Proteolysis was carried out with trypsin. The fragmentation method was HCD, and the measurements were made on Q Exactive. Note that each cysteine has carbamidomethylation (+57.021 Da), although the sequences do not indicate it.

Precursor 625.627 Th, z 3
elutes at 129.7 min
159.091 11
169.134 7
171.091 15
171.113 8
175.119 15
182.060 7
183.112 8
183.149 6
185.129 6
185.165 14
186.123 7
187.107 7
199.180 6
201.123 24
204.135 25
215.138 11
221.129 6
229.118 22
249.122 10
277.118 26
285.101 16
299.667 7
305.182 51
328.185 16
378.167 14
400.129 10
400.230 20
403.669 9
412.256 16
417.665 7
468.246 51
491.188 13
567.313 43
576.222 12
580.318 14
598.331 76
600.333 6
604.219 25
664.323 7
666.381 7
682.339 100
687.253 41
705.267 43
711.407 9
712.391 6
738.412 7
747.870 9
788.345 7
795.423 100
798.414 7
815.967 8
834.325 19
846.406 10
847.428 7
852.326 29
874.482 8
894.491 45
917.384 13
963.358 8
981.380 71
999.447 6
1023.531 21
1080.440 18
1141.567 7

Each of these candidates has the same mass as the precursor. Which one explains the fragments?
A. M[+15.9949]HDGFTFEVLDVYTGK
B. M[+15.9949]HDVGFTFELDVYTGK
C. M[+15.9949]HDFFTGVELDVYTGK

Pick A, M[+15.9949]HDGFTFEVLDVYTGK.

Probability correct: 99%
Fragment matches: y6+ (682.34) | y7+ (795.42) | b8+ (981.38) | y3+ (305.18) | y4+ (468.25) | y8+ (894.49) | y5+ (567.31) | b6+ (705.27) | b6-H2O+ (687.25) | b7+ (852.33) | internal-FE (277.12) | b5+ (604.22) | y2+ (204.14) | internal-EV-CO (201.12) | internal-EV (229.12) | y9+ (1023.53) | b7-H2O+ (834.33) | b9+ (1080.44) | b2+ (285.10) | internal-VLD (328.19) | internal-TFE (378.17) | b8-CH4SO+ (917.38) | b8++ (491.19) | a5+ (576.22) | internal-FT (249.12) | b3+ (400.13) | b8-H2O+ (963.36) | b7-H2O++ (417.67) | y2-NH3+ (187.11) | y2-H2O+ (186.12) | y6-H2O+ (664.32) | internal-FT-CO (221.13)